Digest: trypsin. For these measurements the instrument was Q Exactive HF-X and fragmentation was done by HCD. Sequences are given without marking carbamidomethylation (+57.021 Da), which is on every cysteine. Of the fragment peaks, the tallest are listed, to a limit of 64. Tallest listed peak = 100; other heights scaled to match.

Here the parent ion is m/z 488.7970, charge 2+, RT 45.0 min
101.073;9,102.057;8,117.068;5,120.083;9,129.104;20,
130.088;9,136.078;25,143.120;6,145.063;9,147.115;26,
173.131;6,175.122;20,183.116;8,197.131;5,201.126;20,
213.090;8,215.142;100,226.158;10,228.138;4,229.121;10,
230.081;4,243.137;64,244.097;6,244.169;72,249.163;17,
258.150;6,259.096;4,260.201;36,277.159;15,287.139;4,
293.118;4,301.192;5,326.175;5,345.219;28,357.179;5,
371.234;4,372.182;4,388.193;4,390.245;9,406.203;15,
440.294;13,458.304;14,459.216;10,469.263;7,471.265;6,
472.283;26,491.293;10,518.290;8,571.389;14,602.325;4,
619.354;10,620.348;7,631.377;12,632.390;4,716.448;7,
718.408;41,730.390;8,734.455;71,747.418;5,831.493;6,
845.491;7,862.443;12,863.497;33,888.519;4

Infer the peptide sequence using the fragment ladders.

Since the precursor at m/z 488.7970 has charge 2+, its neutral mass is 975.579 Da.

Start at 19.018 (water plus a proton) and follow the y series from the C-terminus:
y1 147.115: +128.097 = K
y2 244.169: +97.054 = P
y3 345.219: +101.050 = T
y4 458.304: +113.085 = L/I
y5 571.389: +113.085 = L/I
y6 734.455: +163.066 = Y
y7 863.497: +129.042 = E
Delta mass, final y ion to intact peptide (MH+): 113.09 = L/I

Series: b; read from: N-terminus; start: a proton (1.007):
b2 243.137: +242.130 = a gap (could be E + L/I, or K + N, in either order)
b3 406.203: +163.066 = Y

The sequence assigned to this spectrum is IEYILTPK, and its computed mass is 975.564 Da. Note that the steps do not separate L from I.

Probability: 99%
Annotated peaks:
ion	m/z
a2	215.14
y2	244.17
y6	734.46
b2	243.14
y7	863.50
y3	345.22
y1	147.12
Imm-Y	136.08
y1-H2O	129.10
YI-CO internal	249.16
b3	406.20
YI internal	277.16
y5	571.39
y4	458.30
y4-H2O	440.29
YILT internal	491.29
y2-H2O	226.16
YIL internal	390.25
y1-NH3	130.09
Imm-E	102.06
y7-H2O	845.49
y6-H2O	716.45
EY internal	293.12
b3-H2O	388.19
Apparently also in the isolation window: LDQFPDLK (2+), giving b2 229.12, y2 260.20, b3 357.18, y4 472.28, y5 619.35, y6 747.42, y7 862.44